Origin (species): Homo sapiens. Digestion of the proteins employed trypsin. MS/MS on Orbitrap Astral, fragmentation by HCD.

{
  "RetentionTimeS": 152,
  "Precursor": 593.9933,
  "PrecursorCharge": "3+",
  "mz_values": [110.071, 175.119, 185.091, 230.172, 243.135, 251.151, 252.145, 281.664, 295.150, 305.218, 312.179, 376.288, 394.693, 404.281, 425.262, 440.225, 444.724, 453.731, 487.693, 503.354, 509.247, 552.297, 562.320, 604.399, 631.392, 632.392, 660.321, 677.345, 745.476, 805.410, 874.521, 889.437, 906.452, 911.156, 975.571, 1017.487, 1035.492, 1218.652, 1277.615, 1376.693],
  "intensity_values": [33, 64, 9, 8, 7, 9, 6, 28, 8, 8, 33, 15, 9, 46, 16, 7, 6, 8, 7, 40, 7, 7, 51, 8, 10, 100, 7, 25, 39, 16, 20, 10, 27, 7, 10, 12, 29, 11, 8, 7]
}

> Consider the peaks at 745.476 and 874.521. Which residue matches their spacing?
The two peaks differ by 129.045; this matches glutamate (E), residue mass 129.043.

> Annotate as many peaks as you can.
immonium H (110.071), y1 (175.119), internal EL (243.135), internal HI (251.151), y4^2 (281.664), y2-NH3 (295.150), y2 (312.179), a1 (376.288), y6-NH3^2 (394.693), b1 (404.281), y3 (425.262), y7-H2O^2 (444.724), y7^2 (453.731), b2 (503.354), y8-H2O^2 (509.247), y4 (562.320), a3 (604.399), b3 (632.392), y5-NH3 (660.321), y5 (677.345), b4 (745.476), y6 (805.410), b5 (874.521), y7-NH3 (889.437), y7 (906.452), b6 (975.571), y8-H2O (1017.487), y8 (1035.492), b8 (1218.652), y10 (1277.615), y11 (1376.693)

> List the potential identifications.
1. (+304.21)-VVELETQDHIHR (high, 99%)

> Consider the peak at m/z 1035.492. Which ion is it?
m/z: 1035.492 | Ion: y8 | Description: the last 8 residues (ETQDHIHR), charge 1+